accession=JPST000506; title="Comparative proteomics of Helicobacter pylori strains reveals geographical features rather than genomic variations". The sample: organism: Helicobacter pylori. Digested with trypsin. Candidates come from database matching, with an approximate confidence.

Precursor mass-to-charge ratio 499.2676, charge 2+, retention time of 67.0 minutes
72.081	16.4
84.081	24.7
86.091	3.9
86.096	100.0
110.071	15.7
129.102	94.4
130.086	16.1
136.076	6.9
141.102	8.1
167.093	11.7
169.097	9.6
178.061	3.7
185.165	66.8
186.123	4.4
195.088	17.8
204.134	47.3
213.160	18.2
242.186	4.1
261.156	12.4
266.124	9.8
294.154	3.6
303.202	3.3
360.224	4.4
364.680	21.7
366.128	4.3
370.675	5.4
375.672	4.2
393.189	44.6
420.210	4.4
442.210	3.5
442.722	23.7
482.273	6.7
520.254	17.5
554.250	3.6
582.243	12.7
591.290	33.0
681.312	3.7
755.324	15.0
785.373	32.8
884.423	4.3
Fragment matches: no ion series assigned
Putative IDs: unassigned
Neutral mass: 996.521 Da